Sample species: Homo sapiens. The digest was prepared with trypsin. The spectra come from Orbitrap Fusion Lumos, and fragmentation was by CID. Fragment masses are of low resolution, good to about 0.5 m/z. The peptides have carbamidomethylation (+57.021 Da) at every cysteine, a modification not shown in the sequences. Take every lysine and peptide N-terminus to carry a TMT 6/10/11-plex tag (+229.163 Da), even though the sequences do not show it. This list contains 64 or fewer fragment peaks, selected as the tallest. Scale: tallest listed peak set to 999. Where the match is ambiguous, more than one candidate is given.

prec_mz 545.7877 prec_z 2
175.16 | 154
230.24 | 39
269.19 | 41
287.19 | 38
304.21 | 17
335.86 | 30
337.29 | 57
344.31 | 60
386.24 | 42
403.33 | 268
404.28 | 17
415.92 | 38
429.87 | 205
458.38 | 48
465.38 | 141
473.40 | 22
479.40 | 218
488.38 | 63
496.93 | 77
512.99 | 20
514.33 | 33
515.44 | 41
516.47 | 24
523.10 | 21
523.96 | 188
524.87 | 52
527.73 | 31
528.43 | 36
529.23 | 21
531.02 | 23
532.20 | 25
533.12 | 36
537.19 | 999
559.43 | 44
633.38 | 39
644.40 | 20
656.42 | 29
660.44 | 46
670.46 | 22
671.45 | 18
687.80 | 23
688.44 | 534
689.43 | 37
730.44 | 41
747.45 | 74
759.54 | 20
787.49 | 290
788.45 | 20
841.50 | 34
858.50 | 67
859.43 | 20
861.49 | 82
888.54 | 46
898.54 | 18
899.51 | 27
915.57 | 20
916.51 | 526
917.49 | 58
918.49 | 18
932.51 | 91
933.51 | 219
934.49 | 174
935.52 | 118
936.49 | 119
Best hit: NNTEVER 99%
Theoretical neutral mass: 1089.5617 Da
Backbone bonds with an ion: 6 of 6
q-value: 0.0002
From protein: E3 ubiquitin-protein ligase RNF213 (RNF213, Q63HN8)
Residues: 1602-1608
Annotation:
  175.16 y1
  287.19 y2-NH3
  304.21 y2
  344.31 b1
  386.24 y3-NH3
  403.33 y3
  404.28 y3+i
  458.38 b2
  514.33 y4-H2O
  537.19 precursor-H2O^2
  559.43 b3
  633.38 y5
  660.44 a4
  670.46 b4-H2O
  688.44 b4
  689.43 b4+i
  730.44 y6-NH3
  747.45 y6
  787.49 b5
  788.45 b5+i
  888.54 a6
  898.54 b6-H2O
  899.51 b6-NH3
  916.51 b6
  917.49 b6+i